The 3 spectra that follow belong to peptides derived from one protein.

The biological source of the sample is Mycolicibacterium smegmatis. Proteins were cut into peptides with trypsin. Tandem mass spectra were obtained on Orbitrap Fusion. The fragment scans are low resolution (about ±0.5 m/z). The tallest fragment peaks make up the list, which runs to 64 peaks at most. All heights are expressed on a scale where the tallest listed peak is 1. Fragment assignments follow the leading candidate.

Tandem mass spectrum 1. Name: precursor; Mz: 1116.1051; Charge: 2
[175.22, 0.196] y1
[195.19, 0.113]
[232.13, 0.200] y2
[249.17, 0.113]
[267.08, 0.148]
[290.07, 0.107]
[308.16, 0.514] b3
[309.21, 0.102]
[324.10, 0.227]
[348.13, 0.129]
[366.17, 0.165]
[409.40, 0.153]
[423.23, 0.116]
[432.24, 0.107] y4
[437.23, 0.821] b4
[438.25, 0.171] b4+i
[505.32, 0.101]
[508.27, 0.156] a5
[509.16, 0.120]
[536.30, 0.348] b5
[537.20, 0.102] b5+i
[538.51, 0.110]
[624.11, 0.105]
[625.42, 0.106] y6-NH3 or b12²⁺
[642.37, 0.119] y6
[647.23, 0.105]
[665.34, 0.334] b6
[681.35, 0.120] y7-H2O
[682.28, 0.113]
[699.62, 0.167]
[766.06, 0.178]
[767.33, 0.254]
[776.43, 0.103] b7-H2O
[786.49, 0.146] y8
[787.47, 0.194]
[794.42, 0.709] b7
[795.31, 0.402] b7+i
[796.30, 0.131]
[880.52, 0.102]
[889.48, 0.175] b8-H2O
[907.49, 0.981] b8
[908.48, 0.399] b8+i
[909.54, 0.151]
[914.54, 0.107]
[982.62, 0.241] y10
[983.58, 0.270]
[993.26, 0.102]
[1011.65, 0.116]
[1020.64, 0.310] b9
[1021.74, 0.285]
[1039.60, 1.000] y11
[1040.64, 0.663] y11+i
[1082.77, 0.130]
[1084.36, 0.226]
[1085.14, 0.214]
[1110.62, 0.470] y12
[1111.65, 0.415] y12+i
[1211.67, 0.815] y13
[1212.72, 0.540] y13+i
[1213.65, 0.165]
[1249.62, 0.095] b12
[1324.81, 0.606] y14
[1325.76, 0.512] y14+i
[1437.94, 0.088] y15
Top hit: IGHEVEEIITAGPVSGPLTVGR [near certain, 99%]

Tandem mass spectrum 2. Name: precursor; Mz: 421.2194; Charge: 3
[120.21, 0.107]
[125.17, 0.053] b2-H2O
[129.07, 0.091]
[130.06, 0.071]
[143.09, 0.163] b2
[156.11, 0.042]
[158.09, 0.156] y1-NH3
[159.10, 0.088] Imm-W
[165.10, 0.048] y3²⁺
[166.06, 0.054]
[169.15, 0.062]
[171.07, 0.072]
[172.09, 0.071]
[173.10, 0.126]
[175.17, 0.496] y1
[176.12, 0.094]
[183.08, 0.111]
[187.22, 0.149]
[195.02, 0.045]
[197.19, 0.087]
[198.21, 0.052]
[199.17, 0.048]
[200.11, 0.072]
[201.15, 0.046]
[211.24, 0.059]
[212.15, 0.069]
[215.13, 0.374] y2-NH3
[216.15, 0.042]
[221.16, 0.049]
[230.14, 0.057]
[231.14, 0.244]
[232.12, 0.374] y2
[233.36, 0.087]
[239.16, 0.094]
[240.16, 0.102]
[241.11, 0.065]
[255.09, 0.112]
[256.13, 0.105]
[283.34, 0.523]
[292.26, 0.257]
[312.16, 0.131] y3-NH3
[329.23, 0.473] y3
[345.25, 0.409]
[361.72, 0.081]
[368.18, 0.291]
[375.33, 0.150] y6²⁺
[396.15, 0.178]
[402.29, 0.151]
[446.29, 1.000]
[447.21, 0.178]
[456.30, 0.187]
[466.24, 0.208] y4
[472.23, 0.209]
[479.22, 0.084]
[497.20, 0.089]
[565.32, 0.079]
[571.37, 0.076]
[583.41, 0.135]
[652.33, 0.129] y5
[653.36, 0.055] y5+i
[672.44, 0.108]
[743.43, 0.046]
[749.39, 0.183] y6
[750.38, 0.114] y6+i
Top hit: AAQELPWHPGR [near certain, 99%]

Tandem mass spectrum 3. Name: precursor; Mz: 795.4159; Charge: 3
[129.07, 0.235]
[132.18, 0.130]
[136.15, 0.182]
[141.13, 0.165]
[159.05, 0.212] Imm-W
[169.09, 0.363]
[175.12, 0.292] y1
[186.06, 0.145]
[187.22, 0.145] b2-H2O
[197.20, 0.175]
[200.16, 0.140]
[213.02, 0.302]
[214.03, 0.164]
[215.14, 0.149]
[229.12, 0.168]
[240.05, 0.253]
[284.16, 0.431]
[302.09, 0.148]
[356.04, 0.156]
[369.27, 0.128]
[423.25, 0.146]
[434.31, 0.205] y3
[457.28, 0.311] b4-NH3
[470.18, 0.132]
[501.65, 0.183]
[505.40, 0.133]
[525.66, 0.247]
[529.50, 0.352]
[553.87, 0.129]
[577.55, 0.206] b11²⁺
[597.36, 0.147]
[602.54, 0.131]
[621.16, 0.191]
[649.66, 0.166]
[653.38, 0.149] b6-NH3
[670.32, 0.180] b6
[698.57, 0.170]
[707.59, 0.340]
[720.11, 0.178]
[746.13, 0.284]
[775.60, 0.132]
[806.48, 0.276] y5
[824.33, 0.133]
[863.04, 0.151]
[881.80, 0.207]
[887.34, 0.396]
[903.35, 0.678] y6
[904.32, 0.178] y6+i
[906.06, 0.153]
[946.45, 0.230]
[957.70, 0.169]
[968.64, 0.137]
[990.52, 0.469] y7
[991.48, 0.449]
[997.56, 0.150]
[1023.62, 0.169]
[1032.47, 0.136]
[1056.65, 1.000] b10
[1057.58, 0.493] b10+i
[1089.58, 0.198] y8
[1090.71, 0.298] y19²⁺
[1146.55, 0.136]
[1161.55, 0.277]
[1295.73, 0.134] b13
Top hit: FGLRPVTGIDPAAVSPWWMQR [near certain, 99%]

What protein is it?
Phenylalanine--tRNA ligase beta subunit (pheT, I7G3K9).

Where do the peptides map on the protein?
IGHEVEEIITAGPVSGPLTVGR (33-54), FGLRPVTGIDPAAVSPWWMQR (227-247), AAQELPWHPGR (675-685).

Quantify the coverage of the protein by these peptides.
Coverage 6% (54/832 residues).